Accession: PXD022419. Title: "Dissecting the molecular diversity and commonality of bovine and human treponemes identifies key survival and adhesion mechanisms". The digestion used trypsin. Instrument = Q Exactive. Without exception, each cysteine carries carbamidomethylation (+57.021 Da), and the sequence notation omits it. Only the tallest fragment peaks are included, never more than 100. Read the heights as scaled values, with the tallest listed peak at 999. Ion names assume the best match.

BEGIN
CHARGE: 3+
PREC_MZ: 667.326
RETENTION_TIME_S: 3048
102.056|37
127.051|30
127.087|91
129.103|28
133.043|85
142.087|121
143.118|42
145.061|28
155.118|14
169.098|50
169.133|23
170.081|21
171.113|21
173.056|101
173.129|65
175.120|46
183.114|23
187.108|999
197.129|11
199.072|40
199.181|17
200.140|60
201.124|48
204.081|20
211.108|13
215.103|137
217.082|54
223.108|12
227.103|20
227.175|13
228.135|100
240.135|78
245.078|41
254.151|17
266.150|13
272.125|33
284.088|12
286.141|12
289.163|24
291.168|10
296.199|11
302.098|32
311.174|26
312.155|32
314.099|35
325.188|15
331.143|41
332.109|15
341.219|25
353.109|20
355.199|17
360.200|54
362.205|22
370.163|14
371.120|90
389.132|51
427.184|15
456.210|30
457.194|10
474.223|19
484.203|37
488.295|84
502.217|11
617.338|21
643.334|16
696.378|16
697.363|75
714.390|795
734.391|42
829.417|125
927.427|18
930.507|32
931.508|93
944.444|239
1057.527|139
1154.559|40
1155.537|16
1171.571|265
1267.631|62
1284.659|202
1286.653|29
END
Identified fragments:
y1 175.120
y2 289.163
y3 360.200
y4 488.295
y5 617.338
y6 714.390
y7 829.417
y8 944.444
y9 1057.527
y11 1284.659
b2 215.103
b3 272.125
y6-18 696.378
y6-17 697.363
y8-17 927.427
y11-17 1267.631
a2 187.108
GD-28 internal 145.061
GD internal 173.056
SI-28 internal 173.129
SI-18 internal 183.114
ES-18 internal 199.072
IL-28 internal 199.181
KA internal 200.140
SI internal 201.124
ES internal 217.082
PE internal 227.103
IL internal 227.175
LN internal 228.135
DE internal 245.078
GDE-18 internal 284.088
GDE internal 302.098
DES-18 internal 314.099
DES internal 332.109
ILN internal 341.219
PEK internal 355.199
GDES internal 389.132
imm. E 102.056
Putative peptide: DVGDESILNIDDPEKANR [firm]
PTMs: none | Formula: C82H134N24O34 | Matched intensity: 70% | Observed mass: 1998.956 Da | Order not fixed by the main ion series: D1-V2, D4-I7, L8-N9
Likely also present: GLCAPVGAMLAGSK [z=2] - b2 171.113, y3 291.168, b3 331.143, y4 362.205, y8 734.391, y10 930.507